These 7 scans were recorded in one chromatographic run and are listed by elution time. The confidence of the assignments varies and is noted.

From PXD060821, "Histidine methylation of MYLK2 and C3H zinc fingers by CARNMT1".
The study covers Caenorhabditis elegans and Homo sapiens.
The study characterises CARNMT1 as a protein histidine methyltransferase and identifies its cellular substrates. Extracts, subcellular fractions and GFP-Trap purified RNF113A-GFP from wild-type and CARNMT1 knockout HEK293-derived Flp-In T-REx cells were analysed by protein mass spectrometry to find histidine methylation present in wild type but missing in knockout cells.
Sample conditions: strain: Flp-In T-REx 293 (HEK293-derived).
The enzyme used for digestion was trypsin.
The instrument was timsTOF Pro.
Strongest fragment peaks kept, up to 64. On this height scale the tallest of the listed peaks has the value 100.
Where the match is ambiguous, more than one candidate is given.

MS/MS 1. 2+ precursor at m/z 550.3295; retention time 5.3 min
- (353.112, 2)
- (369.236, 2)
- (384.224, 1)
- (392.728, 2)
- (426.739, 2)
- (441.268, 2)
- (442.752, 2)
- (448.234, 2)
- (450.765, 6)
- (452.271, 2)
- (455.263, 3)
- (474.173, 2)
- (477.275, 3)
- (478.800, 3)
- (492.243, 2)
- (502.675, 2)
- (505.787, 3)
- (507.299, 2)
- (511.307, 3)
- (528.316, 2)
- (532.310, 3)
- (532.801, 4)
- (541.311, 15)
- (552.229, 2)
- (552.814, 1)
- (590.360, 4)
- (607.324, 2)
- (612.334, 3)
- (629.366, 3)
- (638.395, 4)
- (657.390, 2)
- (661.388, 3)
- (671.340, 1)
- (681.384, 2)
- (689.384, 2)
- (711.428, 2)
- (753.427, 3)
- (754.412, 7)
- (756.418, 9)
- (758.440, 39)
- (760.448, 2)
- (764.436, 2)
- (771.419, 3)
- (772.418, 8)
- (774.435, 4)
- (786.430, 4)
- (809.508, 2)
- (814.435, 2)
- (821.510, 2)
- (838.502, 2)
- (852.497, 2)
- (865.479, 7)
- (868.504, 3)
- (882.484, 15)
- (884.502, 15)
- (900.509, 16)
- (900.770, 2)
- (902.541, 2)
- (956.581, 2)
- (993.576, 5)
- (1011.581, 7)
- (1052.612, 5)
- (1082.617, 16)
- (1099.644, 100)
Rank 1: unknown

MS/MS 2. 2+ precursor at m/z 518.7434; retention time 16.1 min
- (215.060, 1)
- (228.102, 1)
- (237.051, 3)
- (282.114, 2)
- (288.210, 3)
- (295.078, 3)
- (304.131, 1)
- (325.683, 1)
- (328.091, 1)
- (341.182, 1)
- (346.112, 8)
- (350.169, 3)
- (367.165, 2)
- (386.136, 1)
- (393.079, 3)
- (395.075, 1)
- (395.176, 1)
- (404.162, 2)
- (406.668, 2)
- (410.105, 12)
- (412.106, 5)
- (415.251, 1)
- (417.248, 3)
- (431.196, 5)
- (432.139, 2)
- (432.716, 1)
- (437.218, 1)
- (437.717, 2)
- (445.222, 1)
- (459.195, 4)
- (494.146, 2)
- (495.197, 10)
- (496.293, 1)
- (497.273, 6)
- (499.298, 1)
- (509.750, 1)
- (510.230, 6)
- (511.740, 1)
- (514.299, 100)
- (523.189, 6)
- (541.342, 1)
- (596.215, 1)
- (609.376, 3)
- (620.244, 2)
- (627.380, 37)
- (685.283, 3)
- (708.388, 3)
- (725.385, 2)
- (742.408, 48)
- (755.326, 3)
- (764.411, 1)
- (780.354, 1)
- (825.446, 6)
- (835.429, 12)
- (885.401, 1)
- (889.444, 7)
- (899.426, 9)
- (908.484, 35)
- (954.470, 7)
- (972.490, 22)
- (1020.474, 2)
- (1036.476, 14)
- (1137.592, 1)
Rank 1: M(+15.99)M(+15.99)DIPEIR (confidence 0.99)
Peak labels: y4 514.299, y6 742.408, y5 627.380, precursor 1036.476, b3 410.105, a4 495.197, y7 889.444, y7-CH4SO 825.446, y4-NH3 497.273, precursor-NH3^2 510.230, b4 523.189, y5-H2O 609.376, b6-CH4SO 685.283, b2 295.078, y3 417.248, y6-NH3 725.385, b5 620.244, y7^2 445.222, y4-H2O 496.293

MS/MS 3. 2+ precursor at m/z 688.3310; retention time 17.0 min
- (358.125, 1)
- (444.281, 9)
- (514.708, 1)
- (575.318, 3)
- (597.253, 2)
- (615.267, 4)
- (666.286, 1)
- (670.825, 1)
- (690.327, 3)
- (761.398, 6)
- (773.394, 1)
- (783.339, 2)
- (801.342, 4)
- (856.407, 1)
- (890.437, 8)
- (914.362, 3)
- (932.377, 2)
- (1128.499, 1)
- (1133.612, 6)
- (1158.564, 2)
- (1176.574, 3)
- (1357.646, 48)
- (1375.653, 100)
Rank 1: QEVEEWVASGNK (confidence 0.90)
Peak labels: precursor 1375.653, y8 890.437, y7 761.398, b5 615.267, b6 801.342, y6 575.318, b5-H2O 597.253, b6-H2O 783.339

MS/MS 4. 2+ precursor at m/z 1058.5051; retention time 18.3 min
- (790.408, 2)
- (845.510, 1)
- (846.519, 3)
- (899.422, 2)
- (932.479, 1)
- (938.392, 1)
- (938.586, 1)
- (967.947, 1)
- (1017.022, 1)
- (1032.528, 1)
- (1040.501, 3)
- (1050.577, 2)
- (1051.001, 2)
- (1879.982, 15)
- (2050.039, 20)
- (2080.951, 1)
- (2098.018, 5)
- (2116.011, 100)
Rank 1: unidentified

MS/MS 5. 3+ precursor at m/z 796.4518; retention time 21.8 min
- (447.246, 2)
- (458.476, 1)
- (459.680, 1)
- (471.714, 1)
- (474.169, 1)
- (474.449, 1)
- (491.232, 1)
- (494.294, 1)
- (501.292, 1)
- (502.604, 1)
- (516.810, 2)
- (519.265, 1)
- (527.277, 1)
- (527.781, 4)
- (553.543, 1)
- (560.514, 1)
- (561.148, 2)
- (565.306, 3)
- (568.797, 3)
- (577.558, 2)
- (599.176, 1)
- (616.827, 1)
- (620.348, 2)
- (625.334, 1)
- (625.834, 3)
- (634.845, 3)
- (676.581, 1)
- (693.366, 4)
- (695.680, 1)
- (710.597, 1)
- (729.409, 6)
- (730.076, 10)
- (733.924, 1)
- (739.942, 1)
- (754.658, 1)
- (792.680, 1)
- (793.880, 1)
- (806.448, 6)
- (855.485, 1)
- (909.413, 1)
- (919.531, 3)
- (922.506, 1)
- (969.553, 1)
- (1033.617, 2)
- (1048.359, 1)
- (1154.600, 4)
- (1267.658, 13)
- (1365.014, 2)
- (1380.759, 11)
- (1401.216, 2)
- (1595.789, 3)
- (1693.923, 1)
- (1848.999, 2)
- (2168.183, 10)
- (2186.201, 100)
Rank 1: not identified

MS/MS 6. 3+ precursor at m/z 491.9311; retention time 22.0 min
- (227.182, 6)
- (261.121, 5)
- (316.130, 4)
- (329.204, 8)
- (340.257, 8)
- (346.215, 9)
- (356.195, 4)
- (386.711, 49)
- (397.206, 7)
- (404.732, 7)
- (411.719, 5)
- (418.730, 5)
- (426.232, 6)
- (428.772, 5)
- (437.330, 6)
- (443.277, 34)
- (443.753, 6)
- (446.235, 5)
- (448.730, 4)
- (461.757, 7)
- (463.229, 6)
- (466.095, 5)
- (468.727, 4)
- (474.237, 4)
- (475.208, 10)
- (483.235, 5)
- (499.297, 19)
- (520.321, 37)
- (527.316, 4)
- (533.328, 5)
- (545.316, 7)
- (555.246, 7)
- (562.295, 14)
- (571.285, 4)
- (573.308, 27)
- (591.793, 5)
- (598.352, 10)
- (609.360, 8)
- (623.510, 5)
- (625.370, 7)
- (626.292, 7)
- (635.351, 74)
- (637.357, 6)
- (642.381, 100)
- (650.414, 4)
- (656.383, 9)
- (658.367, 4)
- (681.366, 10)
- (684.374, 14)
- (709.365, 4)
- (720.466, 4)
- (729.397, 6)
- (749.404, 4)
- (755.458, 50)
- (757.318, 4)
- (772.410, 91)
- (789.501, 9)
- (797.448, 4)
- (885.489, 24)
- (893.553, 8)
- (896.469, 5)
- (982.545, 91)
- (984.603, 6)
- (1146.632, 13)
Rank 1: no reliable match

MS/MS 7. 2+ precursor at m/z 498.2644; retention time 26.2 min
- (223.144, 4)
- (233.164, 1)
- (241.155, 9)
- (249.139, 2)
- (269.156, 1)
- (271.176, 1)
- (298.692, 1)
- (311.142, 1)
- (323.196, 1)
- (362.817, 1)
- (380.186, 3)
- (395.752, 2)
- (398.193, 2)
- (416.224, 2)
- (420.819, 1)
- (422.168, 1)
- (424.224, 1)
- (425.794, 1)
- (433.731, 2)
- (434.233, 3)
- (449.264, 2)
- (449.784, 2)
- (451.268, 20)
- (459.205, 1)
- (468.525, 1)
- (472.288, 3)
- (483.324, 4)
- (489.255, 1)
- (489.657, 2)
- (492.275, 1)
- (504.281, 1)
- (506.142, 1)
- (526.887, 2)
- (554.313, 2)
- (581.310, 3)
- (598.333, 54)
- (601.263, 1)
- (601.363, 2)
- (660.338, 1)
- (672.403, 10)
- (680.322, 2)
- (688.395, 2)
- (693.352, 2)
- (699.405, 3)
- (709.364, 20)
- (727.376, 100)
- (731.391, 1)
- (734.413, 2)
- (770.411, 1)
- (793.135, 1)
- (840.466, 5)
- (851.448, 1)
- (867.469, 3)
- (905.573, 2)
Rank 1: QEVKQNLH (confidence 0.45)
Peak labels: b6 727.376, b6-H2O 709.364, b7 840.466, y7 867.469, y7^2 434.233, y2 269.156, precursor-H2O^2 489.255